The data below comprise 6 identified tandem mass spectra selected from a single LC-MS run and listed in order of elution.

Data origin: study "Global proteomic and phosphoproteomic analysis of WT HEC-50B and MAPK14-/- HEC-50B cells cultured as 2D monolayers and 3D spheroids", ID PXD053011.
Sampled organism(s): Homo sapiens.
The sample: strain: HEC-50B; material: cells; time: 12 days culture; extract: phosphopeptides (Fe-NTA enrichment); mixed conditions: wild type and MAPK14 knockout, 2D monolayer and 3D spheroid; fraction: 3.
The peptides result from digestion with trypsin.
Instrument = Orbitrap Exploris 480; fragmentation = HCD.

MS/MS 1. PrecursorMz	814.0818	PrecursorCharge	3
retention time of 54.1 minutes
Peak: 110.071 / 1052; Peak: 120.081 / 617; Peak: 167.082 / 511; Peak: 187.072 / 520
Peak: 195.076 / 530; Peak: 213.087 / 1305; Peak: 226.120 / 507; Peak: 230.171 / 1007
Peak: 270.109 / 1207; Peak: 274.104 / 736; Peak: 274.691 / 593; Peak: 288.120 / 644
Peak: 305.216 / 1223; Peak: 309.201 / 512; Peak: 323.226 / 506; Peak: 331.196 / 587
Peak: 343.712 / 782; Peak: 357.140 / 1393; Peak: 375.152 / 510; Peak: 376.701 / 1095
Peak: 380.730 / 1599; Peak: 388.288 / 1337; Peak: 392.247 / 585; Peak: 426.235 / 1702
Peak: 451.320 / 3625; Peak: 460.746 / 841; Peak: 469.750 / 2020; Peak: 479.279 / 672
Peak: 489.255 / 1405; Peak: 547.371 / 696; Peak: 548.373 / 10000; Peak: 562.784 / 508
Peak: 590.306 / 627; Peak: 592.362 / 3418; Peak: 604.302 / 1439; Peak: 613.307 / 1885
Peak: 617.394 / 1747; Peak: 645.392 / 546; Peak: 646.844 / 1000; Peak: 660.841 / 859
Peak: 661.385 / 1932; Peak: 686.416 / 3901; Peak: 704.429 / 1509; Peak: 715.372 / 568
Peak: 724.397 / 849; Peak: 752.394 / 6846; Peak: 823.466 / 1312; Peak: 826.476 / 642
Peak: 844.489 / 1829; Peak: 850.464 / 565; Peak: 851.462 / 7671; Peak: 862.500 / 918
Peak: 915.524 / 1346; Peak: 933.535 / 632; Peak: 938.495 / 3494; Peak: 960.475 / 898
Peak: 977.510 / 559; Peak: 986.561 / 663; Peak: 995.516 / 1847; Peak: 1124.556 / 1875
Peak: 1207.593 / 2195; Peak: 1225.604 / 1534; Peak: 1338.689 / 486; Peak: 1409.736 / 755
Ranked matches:
1. [+304.2071]-SSLC[+57.0215]VSGETLAAGTSS[+79.9663]PK[+304.2071]	0.99
Elemental formula: C87[13C]14H173N22[15N]4O38PS
Calculated mass: 2439.2214 Da
Protein: TATA element modulatory factor (TMF1, P82094)
Measured neutral mass: 2439.224 Da
Cleavage: one end was not made by the enzyme
Labelled peaks:
Peak: 110.071 / 1052 "unknown"; Peak: 120.081 / 617 "unknown"; Peak: 167.082 / 511 "unknown"; Peak: 187.072 / 520 "internal-GE"
Peak: 195.076 / 530 "unknown"; Peak: 213.087 / 1305 "unknown"; Peak: 226.120 / 507 "unknown"; Peak: 230.171 / 1007 "unknown"
Peak: 270.109 / 1207 "internal-GET-H2O"; Peak: 274.104 / 736 "internal-SGE"; Peak: 274.691 / 593 "y2++"; Peak: 288.120 / 644 "internal-GET"
Peak: 305.216 / 1223 "whole tag"; Peak: 309.201 / 512 "y3-H3PO4++"; Peak: 323.226 / 506 "unknown"; Peak: 331.196 / 587 "unknown"
Peak: 343.712 / 782 "unknown"; Peak: 357.140 / 1393 "unknown"; Peak: 375.152 / 510 "internal-SGET"; Peak: 376.701 / 1095 "unknown"
Peak: 380.730 / 1599 "unknown"; Peak: 388.288 / 1337 "unknown"; Peak: 392.247 / 585 "b1"; Peak: 426.235 / 1702 "unknown"
Peak: 451.320 / 3625 "y1"; Peak: 460.746 / 841 "unknown"; Peak: 469.750 / 2020 "unknown"; Peak: 479.279 / 672 "b2"
Peak: 489.255 / 1405 "unknown"; Peak: 547.371 / 696 "unknown"; Peak: 548.373 / 10000 "y2"; Peak: 562.784 / 508 "unknown"
Peak: 590.306 / 627 "unknown"; Peak: 592.362 / 3418 "b3"; Peak: 604.302 / 1439 "unknown"; Peak: 613.307 / 1885 "unknown"
Peak: 617.394 / 1747 "y3-H3PO4"; Peak: 645.392 / 546 "unknown"; Peak: 646.844 / 1000 "unknown"; Peak: 660.841 / 859 "unknown"
Peak: 661.385 / 1932 "unknown"; Peak: 686.416 / 3901 "unknown"; Peak: 704.429 / 1509 "y4-H3PO4"; Peak: 715.372 / 568 "y3"
Peak: 724.397 / 849 "a4"; Peak: 752.394 / 6846 "b4"; Peak: 823.466 / 1312 "a5"; Peak: 826.476 / 642 "unknown"
Peak: 844.489 / 1829 "unknown"; Peak: 850.464 / 565 "unknown"; Peak: 851.462 / 7671 "b5"; Peak: 862.500 / 918 "y6-H3PO4"
Peak: 915.524 / 1346 "unknown"; Peak: 933.535 / 632 "y7-H3PO4"; Peak: 938.495 / 3494 "b6"; Peak: 960.475 / 898 "y6"
Peak: 977.510 / 559 "b7-H2O"; Peak: 986.561 / 663 "unknown"; Peak: 995.516 / 1847 "b7"; Peak: 1124.556 / 1875 "b8"
Peak: 1207.593 / 2195 "b9-H2O"; Peak: 1225.604 / 1534 "b9"; Peak: 1338.689 / 486 "b10"; Peak: 1409.736 / 755 "b11"

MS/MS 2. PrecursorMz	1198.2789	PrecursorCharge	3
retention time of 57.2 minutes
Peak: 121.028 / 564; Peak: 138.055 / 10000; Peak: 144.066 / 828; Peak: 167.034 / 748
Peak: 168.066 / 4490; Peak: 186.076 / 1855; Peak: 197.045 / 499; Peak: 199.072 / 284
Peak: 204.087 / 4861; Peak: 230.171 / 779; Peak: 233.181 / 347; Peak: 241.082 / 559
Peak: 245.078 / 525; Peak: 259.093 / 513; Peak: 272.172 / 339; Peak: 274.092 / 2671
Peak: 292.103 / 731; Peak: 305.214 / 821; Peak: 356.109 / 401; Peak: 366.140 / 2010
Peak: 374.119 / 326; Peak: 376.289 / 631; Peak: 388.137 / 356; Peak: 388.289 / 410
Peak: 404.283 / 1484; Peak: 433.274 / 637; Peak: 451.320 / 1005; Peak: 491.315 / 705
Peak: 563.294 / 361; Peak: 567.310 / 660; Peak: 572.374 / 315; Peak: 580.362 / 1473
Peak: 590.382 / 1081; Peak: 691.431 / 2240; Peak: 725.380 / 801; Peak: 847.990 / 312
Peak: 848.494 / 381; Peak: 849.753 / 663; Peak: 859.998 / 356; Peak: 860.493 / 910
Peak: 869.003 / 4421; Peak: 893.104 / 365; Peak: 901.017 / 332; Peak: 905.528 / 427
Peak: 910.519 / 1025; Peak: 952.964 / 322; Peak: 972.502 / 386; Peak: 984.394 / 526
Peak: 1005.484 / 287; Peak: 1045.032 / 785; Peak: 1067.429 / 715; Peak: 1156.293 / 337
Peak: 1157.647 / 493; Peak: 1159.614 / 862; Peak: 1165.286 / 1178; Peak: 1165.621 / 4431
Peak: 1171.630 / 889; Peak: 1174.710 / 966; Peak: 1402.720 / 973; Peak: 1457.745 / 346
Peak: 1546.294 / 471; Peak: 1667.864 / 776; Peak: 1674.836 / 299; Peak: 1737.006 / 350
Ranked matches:
1. [+304.2071]-VSVTPPEESQNSDT[+79.9663]PPRPDRLPLDEK[+304.2071] as its M+1 isotope	0.85
Elemental formula: C139[13C]14H250N37[15N]4O55P
Calculated mass: 3590.8115 Da
Protein: Tyrosine-protein phosphatase non-receptor type 12 (PTPN12, Q05209)
Measured neutral mass: 3591.815 Da (M+1 peak)
Labelled peaks:
Peak: 121.028 / 564 "unknown"; Peak: 138.055 / 10000 "unknown"; Peak: 144.066 / 828 "unknown"; Peak: 167.034 / 748 "unknown"
Peak: 168.066 / 4490 "unknown"; Peak: 186.076 / 1855 "unknown"; Peak: 197.045 / 499 "unknown"; Peak: 199.072 / 284 "unknown"
Peak: 204.087 / 4861 "unknown"; Peak: 230.171 / 779 "unknown"; Peak: 233.181 / 347 "unknown"; Peak: 241.082 / 559 "unknown"
Peak: 245.078 / 525 "unknown"; Peak: 259.093 / 513 "unknown"; Peak: 272.172 / 339 "unknown"; Peak: 274.092 / 2671 "unknown"
Peak: 292.103 / 731 "unknown"; Peak: 305.214 / 821 "whole tag"; Peak: 356.109 / 401 "unknown"; Peak: 366.140 / 2010 "unknown"
Peak: 374.119 / 326 "unknown"; Peak: 376.289 / 631 "a1"; Peak: 388.137 / 356 "unknown"; Peak: 388.289 / 410 "unknown"
Peak: 404.283 / 1484 "b1"; Peak: 433.274 / 637 "unknown"; Peak: 451.320 / 1005 "y1"; Peak: 491.315 / 705 "b2"
Peak: 563.294 / 361 "internal-PPRPD"; Peak: 567.310 / 660 "unknown"; Peak: 572.374 / 315 "b3-H2O"; Peak: 580.362 / 1473 "y2"
Peak: 590.382 / 1081 "b3"; Peak: 691.431 / 2240 "b4"; Peak: 725.380 / 801 "unknown"; Peak: 847.990 / 312 "unknown"
Peak: 848.494 / 381 "unknown"; Peak: 849.753 / 663 "unknown"; Peak: 859.998 / 356 "y12-H2O++"; Peak: 860.493 / 910 "y12-NH3++"
Peak: 869.003 / 4421 "y12++"; Peak: 893.104 / 365 "unknown"; Peak: 901.017 / 332 "unknown"; Peak: 905.528 / 427 "y5"
Peak: 910.519 / 1025 "y13-H3PO4++"; Peak: 952.964 / 322 "unknown"; Peak: 972.502 / 386 "unknown"; Peak: 984.394 / 526 "unknown"
Peak: 1005.484 / 287 "unknown"; Peak: 1045.032 / 785 "unknown"; Peak: 1067.429 / 715 "unknown"; Peak: 1156.293 / 337 "unknown"
Peak: 1157.647 / 493 "unknown"; Peak: 1159.614 / 862 "unknown"; Peak: 1165.286 / 1178 "precursor-H3PO4+++"; Peak: 1165.621 / 4431 "precursor-H3PO4+++ isotope"
Peak: 1171.630 / 889 "unknown"; Peak: 1174.710 / 966 "y7"; Peak: 1402.720 / 973 "unknown"; Peak: 1457.745 / 346 "b24-H3PO4++"
Peak: 1546.294 / 471 "unknown"; Peak: 1667.864 / 776 "unknown"; Peak: 1674.836 / 299 "unknown"; Peak: 1737.006 / 350 "y12"

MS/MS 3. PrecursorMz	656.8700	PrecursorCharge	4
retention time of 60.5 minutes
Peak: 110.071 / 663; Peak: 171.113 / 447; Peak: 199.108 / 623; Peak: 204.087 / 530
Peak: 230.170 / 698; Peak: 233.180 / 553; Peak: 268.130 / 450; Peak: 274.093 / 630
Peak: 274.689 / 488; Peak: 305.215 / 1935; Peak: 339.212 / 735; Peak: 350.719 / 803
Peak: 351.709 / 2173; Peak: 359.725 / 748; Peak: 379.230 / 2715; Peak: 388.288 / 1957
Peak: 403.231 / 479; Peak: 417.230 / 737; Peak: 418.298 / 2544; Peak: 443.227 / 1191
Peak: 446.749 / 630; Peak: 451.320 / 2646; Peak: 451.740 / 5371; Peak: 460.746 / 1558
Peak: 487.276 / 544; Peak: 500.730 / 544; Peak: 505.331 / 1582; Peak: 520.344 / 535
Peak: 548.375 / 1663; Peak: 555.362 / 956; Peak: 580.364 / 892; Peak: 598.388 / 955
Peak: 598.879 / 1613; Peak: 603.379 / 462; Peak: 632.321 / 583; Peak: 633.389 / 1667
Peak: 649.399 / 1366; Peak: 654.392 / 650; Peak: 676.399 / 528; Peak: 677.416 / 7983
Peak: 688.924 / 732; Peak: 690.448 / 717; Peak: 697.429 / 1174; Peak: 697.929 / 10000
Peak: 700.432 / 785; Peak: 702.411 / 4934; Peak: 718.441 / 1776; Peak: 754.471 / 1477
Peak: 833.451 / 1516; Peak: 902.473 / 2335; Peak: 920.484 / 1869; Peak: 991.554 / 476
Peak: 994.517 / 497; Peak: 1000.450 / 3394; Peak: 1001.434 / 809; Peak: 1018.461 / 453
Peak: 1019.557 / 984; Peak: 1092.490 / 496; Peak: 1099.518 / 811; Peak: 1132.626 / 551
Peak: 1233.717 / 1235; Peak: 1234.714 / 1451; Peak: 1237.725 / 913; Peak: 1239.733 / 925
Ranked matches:
1. [+304.2071]-LSQS[+79.9663]MSVLPTSK[+304.2071]PEK[+304.2071]	0.99
Elemental formula: C94[13C]21H198N21[15N]6O36PS
Calculated mass: 2623.4478 Da
Protein: Rab11 family-interacting protein 1 (RAB11FIP1, Q6WKZ4)
Measured neutral mass: 2623.451 Da
Cleavage: one end was not made by the enzyme
Labelled peaks:
Peak: 110.071 / 663 "unknown"; Peak: 171.113 / 447 "internal-PT-CO"; Peak: 199.108 / 623 "internal-PT"; Peak: 204.087 / 530 "unknown"
Peak: 230.170 / 698 "unknown"; Peak: 233.180 / 553 "unknown"; Peak: 268.130 / 450 "unknown"; Peak: 274.093 / 630 "unknown"
Peak: 274.689 / 488 "unknown"; Peak: 305.215 / 1935 "whole tag"; Peak: 339.212 / 735 "y3++"; Peak: 350.719 / 803 "unknown"
Peak: 351.709 / 2173 "unknown"; Peak: 359.725 / 748 "unknown"; Peak: 379.230 / 2715 "unknown"; Peak: 388.288 / 1957 "unknown"
Peak: 403.231 / 479 "unknown"; Peak: 417.230 / 737 "unknown"; Peak: 418.298 / 2544 "b1"; Peak: 443.227 / 1191 "unknown"
Peak: 446.749 / 630 "unknown"; Peak: 451.320 / 2646 "y1"; Peak: 451.740 / 5371 "unknown"; Peak: 460.746 / 1558 "unknown"
Peak: 487.276 / 544 "unknown"; Peak: 500.730 / 544 "unknown"; Peak: 505.331 / 1582 "b2"; Peak: 520.344 / 535 "internal-SK[+304.2071]"
Peak: 548.375 / 1663 "unknown"; Peak: 555.362 / 956 "y4++"; Peak: 580.364 / 892 "y2"; Peak: 598.388 / 955 "unknown"
Peak: 598.879 / 1613 "y5++"; Peak: 603.379 / 462 "unknown"; Peak: 632.321 / 583 "unknown"; Peak: 633.389 / 1667 "b3"
Peak: 649.399 / 1366 "y6++"; Peak: 654.392 / 650 "unknown"; Peak: 676.399 / 528 "unknown"; Peak: 677.416 / 7983 "y3"
Peak: 688.924 / 732 "y7-H2O++"; Peak: 690.448 / 717 "unknown"; Peak: 697.429 / 1174 "unknown"; Peak: 697.929 / 10000 "y7++"
Peak: 700.432 / 785 "unknown"; Peak: 702.411 / 4934 "b4-H3PO4"; Peak: 718.441 / 1776 "internal-PTSK[+304.2071]"; Peak: 754.471 / 1477 "y8++"
Peak: 833.451 / 1516 "b5-H3PO4"; Peak: 902.473 / 2335 "unknown"; Peak: 920.484 / 1869 "b6-H3PO4"; Peak: 991.554 / 476 "unknown"
Peak: 994.517 / 497 "unknown"; Peak: 1000.450 / 3394 "b6-H2O"; Peak: 1001.434 / 809 "b6-NH3"; Peak: 1018.461 / 453 "b6"
Peak: 1019.557 / 984 "b7-H3PO4"; Peak: 1092.490 / 496 "unknown"; Peak: 1099.518 / 811 "b7-H2O"; Peak: 1132.626 / 551 "unknown"
Peak: 1233.717 / 1235 "unknown"; Peak: 1234.714 / 1451 "unknown"; Peak: 1237.725 / 913 "unknown"; Peak: 1239.733 / 925 "unknown"

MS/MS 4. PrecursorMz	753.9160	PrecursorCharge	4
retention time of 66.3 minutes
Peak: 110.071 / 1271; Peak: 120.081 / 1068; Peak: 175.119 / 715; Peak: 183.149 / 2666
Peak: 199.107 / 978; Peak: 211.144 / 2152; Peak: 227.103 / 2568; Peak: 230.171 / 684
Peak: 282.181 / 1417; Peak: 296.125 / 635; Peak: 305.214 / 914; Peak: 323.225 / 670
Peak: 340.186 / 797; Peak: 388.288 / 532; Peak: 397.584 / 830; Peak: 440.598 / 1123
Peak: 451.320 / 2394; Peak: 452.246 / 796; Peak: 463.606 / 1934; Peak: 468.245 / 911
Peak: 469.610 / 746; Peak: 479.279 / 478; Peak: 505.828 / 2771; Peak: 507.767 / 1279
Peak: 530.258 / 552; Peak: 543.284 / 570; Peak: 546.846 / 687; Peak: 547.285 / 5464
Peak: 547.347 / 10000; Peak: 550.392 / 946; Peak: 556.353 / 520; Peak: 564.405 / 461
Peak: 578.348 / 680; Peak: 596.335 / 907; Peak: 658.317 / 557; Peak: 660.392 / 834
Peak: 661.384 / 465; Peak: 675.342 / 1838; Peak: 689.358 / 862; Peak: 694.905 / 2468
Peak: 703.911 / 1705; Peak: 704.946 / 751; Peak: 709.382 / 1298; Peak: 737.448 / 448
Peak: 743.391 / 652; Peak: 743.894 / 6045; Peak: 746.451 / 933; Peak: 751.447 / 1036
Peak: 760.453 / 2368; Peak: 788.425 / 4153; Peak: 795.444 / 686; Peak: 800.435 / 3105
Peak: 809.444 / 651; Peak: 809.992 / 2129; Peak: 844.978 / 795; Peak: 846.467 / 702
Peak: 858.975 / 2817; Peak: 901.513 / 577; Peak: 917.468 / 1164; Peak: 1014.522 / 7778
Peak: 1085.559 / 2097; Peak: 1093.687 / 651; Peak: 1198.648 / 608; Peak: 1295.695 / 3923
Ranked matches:
1. [+304.2071]-SSVK[+304.2071]T[+79.9663]PESIVPIAPELQPSTSR as its M+1 isotope	0.99
Elemental formula: C117[13C]14H222N29[15N]4O44P
Calculated mass: 3010.6237 Da
Protein: Mediator of DNA damage checkpoint protein 1 (MDC1, Q14676)
Measured neutral mass: 3011.635 Da (M+1 peak)
Labelled peaks:
Peak: 110.071 / 1271 "unknown"; Peak: 120.081 / 1068 "unknown"; Peak: 175.119 / 715 "y1"; Peak: 183.149 / 2666 "internal-PI-CO"
Peak: 199.107 / 978 "internal-PE-CO"; Peak: 211.144 / 2152 "internal-PI"; Peak: 227.103 / 2568 "internal-PE"; Peak: 230.171 / 684 "unknown"
Peak: 282.181 / 1417 "internal-PIA"; Peak: 296.125 / 635 "unknown"; Peak: 305.214 / 914 "whole tag"; Peak: 323.225 / 670 "unknown"
Peak: 340.186 / 797 "internal-PEL"; Peak: 388.288 / 532 "unknown"; Peak: 397.584 / 830 "unknown"; Peak: 440.598 / 1123 "unknown"
Peak: 451.320 / 2394 "unknown"; Peak: 452.246 / 796 "unknown"; Peak: 463.606 / 1934 "unknown"; Peak: 468.245 / 911 "internal-PELQ"
Peak: 469.610 / 746 "unknown"; Peak: 479.279 / 478 "b2"; Peak: 505.828 / 2771 "b4++"; Peak: 507.767 / 1279 "y9++"
Peak: 530.258 / 552 "y5-NH3"; Peak: 543.284 / 570 "y10++"; Peak: 546.846 / 687 "unknown"; Peak: 547.285 / 5464 "y5"
Peak: 547.347 / 10000 "b5-H3PO4++"; Peak: 550.392 / 946 "unknown"; Peak: 556.353 / 520 "unknown"; Peak: 564.405 / 461 "unknown"
Peak: 578.348 / 680 "b3"; Peak: 596.335 / 907 "b5++"; Peak: 658.317 / 557 "y6-NH3"; Peak: 660.392 / 834 "b7-H3PO4++"
Peak: 661.384 / 465 "unknown"; Peak: 675.342 / 1838 "y6"; Peak: 689.358 / 862 "unknown"; Peak: 694.905 / 2468 "unknown"
Peak: 703.911 / 1705 "b8-H3PO4++"; Peak: 704.946 / 751 "unknown"; Peak: 709.382 / 1298 "b7++"; Peak: 737.448 / 448 "unknown"
Peak: 743.391 / 652 "unknown"; Peak: 743.894 / 6045 "b8-H2O++"; Peak: 746.451 / 933 "unknown"; Peak: 751.447 / 1036 "unknown"
Peak: 760.453 / 2368 "b9-H3PO4++"; Peak: 788.425 / 4153 "y7"; Peak: 795.444 / 686 "unknown"; Peak: 800.435 / 3105 "b9-H2O++"
Peak: 809.444 / 651 "b9++"; Peak: 809.992 / 2129 "b10-H3PO4++"; Peak: 844.978 / 795 "unknown"; Peak: 846.467 / 702 "unknown"
Peak: 858.975 / 2817 "b10++"; Peak: 901.513 / 577 "unknown"; Peak: 917.468 / 1164 "y8"; Peak: 1014.522 / 7778 "y9"
Peak: 1085.559 / 2097 "y10"; Peak: 1093.687 / 651 "b5-H3PO4"; Peak: 1198.648 / 608 "y11"; Peak: 1295.695 / 3923 "y12"

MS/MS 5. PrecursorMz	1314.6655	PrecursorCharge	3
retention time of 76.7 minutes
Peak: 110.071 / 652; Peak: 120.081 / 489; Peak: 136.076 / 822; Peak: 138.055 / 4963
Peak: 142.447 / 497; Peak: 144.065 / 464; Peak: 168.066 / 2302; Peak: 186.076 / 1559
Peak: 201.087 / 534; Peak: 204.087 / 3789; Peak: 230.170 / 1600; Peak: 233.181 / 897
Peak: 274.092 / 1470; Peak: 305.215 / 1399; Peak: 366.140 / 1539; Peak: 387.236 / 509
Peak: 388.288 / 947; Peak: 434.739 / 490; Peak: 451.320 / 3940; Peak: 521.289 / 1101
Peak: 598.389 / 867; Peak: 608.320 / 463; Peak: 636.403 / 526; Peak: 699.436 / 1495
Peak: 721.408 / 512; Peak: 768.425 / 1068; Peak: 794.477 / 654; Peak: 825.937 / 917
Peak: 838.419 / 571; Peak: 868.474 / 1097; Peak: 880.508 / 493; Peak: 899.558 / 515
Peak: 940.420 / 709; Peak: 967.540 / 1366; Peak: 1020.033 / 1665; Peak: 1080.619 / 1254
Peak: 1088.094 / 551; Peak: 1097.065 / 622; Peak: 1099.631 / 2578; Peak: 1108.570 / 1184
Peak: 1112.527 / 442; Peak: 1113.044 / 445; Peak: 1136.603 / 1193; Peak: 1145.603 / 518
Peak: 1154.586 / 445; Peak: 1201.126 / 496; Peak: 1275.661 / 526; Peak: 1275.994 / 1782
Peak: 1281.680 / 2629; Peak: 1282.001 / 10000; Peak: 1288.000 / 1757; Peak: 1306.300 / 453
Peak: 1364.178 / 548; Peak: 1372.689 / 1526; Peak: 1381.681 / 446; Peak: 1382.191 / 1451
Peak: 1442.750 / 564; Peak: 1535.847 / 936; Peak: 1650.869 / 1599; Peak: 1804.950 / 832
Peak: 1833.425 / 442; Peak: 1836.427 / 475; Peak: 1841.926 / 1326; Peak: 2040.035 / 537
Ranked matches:
1. [+304.2071]-TDSLFVLPSRDDAT[+79.9663]PVRDEPMDAESITFK[+304.2071] as its M+1 isotope	0.99
Elemental formula: C157[13C]14H273N38[15N]4O59PS
Calculated mass: 3939.9462 Da
Protein: E3 ubiquitin-protein ligase RBBP6 (RBBP6, Q7Z6E9)
Measured neutral mass: 3940.975 Da (M+1 peak)
Labelled peaks:
Peak: 110.071 / 652 "unknown"; Peak: 120.081 / 489 "imm(F)"; Peak: 136.076 / 822 "unknown"; Peak: 138.055 / 4963 "unknown"
Peak: 142.447 / 497 "unknown"; Peak: 144.065 / 464 "unknown"; Peak: 168.066 / 2302 "unknown"; Peak: 186.076 / 1559 "unknown"
Peak: 201.087 / 534 "unknown"; Peak: 204.087 / 3789 "unknown"; Peak: 230.170 / 1600 "unknown"; Peak: 233.181 / 897 "unknown"
Peak: 274.092 / 1470 "unknown"; Peak: 305.215 / 1399 "whole tag"; Peak: 366.140 / 1539 "unknown"; Peak: 387.236 / 509 "unknown"
Peak: 388.288 / 947 "unknown"; Peak: 434.739 / 490 "unknown"; Peak: 451.320 / 3940 "y1"; Peak: 521.289 / 1101 "b2"
Peak: 598.389 / 867 "y2"; Peak: 608.320 / 463 "b3"; Peak: 636.403 / 526 "unknown"; Peak: 699.436 / 1495 "y3"
Peak: 721.408 / 512 "b4"; Peak: 768.425 / 1068 "b11++"; Peak: 794.477 / 654 "unknown"; Peak: 825.937 / 917 "b12++"
Peak: 838.419 / 571 "unknown"; Peak: 868.474 / 1097 "b5"; Peak: 880.508 / 493 "unknown"; Peak: 899.558 / 515 "y5"
Peak: 940.420 / 709 "unknown"; Peak: 967.540 / 1366 "b6"; Peak: 1020.033 / 1665 "y15++"; Peak: 1080.619 / 1254 "b7"
Peak: 1088.094 / 551 "unknown"; Peak: 1097.065 / 622 "y17-H3PO4++"; Peak: 1099.631 / 2578 "y7"; Peak: 1108.570 / 1184 "unknown"
Peak: 1112.527 / 442 "unknown"; Peak: 1113.044 / 445 "unknown"; Peak: 1136.603 / 1193 "b18-H3PO4++"; Peak: 1145.603 / 518 "unknown"
Peak: 1154.586 / 445 "y18-H3PO4++"; Peak: 1201.126 / 496 "b19-H3PO4++"; Peak: 1275.661 / 526 "unknown"; Peak: 1275.994 / 1782 "unknown"
Peak: 1281.680 / 2629 "precursor-H3PO4+++"; Peak: 1282.001 / 10000 "unknown"; Peak: 1288.000 / 1757 "unknown"; Peak: 1306.300 / 453 "unknown"
Peak: 1364.178 / 548 "unknown"; Peak: 1372.689 / 1526 "b22-H3PO4++"; Peak: 1381.681 / 446 "unknown"; Peak: 1382.191 / 1451 "y22-H3PO4++"
Peak: 1442.750 / 564 "y10"; Peak: 1535.847 / 936 "b11"; Peak: 1650.869 / 1599 "b12"; Peak: 1804.950 / 832 "b14-H3PO4"
Peak: 1833.425 / 442 "unknown"; Peak: 1836.427 / 475 "unknown"; Peak: 1841.926 / 1326 "unknown"; Peak: 2040.035 / 537 "unknown"

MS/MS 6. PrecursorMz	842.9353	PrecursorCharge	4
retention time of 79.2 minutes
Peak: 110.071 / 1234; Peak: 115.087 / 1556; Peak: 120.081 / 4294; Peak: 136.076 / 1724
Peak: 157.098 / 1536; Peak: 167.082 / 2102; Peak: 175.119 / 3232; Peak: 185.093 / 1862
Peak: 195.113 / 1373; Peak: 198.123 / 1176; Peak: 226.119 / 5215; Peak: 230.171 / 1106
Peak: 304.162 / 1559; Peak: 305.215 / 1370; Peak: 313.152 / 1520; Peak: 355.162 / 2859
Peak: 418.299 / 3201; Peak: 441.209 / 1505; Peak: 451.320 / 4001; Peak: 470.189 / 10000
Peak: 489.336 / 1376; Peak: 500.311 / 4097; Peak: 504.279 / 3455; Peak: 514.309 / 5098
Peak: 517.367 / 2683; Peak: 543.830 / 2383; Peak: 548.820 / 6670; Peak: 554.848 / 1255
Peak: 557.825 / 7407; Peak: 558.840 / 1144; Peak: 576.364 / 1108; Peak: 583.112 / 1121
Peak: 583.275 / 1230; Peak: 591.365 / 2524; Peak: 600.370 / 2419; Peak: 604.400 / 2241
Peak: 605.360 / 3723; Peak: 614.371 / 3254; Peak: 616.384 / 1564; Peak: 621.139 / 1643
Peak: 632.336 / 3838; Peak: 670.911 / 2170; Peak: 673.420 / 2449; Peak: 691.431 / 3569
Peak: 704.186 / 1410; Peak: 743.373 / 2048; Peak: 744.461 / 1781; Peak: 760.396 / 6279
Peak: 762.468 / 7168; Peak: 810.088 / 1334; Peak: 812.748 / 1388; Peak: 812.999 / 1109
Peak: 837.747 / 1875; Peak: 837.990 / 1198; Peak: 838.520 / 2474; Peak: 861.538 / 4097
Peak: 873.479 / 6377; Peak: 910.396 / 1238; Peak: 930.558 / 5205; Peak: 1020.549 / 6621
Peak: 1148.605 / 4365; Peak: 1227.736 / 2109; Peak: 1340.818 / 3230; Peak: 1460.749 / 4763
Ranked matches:
1. [+304.2071]-LVSSAVS[+79.9663]PSIIPQEDPSQQFLQQSLER as its M+1 isotope	0.98
Elemental formula: C138[13C]7H237N36[15N]2O51P
Calculated mass: 3366.7033 Da
Protein: Integrator complex subunit 4 (INTS4, Q96HW7)
Measured neutral mass: 3367.712 Da (M+1 peak)
Labelled peaks:
Peak: 110.071 / 1234 "unknown"; Peak: 115.087 / 1556 "unknown"; Peak: 120.081 / 4294 "imm(F)"; Peak: 136.076 / 1724 "unknown"
Peak: 157.098 / 1536 "internal-PS-CO"; Peak: 167.082 / 2102 "internal-PS-H2O"; Peak: 175.119 / 3232 "y1"; Peak: 185.093 / 1862 "internal-PS"
Peak: 195.113 / 1373 "unknown"; Peak: 198.123 / 1176 "internal-PQ-CO"; Peak: 226.119 / 5215 "internal-PQ"; Peak: 230.171 / 1106 "unknown"
Peak: 304.162 / 1559 "y2"; Peak: 305.215 / 1370 "whole tag"; Peak: 313.152 / 1520 "internal-PSQ"; Peak: 355.162 / 2859 "internal-PQE"
Peak: 418.299 / 3201 "b1"; Peak: 441.209 / 1505 "internal-PSQQ"; Peak: 451.320 / 4001 "unknown"; Peak: 470.189 / 10000 "internal-PQED"
Peak: 489.336 / 1376 "unknown"; Peak: 500.311 / 4097 "unknown"; Peak: 504.279 / 3455 "y4"; Peak: 514.309 / 5098 "unknown"
Peak: 517.367 / 2683 "b2"; Peak: 543.830 / 2383 "unknown"; Peak: 548.820 / 6670 "unknown"; Peak: 554.848 / 1255 "unknown"
Peak: 557.825 / 7407 "unknown"; Peak: 558.840 / 1144 "unknown"; Peak: 576.364 / 1108 "unknown"; Peak: 583.112 / 1121 "unknown"
Peak: 583.275 / 1230 "unknown"; Peak: 591.365 / 2524 "unknown"; Peak: 600.370 / 2419 "unknown"; Peak: 604.400 / 2241 "b3"
Peak: 605.360 / 3723 "unknown"; Peak: 614.371 / 3254 "unknown"; Peak: 616.384 / 1564 "unknown"; Peak: 621.139 / 1643 "unknown"
Peak: 632.336 / 3838 "y5"; Peak: 670.911 / 2170 "unknown"; Peak: 673.420 / 2449 "b4-H2O"; Peak: 691.431 / 3569 "b4"
Peak: 704.186 / 1410 "unknown"; Peak: 743.373 / 2048 "y6-NH3"; Peak: 744.461 / 1781 "b5-H2O"; Peak: 760.396 / 6279 "y6"
Peak: 762.468 / 7168 "b5"; Peak: 810.088 / 1334 "unknown"; Peak: 812.748 / 1388 "unknown"; Peak: 812.999 / 1109 "unknown"
Peak: 837.747 / 1875 "unknown"; Peak: 837.990 / 1198 "unknown"; Peak: 838.520 / 2474 "unknown"; Peak: 861.538 / 4097 "b6"
Peak: 873.479 / 6377 "y7"; Peak: 910.396 / 1238 "unknown"; Peak: 930.558 / 5205 "b7-H3PO4"; Peak: 1020.549 / 6621 "y8"
Peak: 1148.605 / 4365 "y9"; Peak: 1227.736 / 2109 "b10-H3PO4"; Peak: 1340.818 / 3230 "b11-H3PO4"; Peak: 1460.749 / 4763 "y12"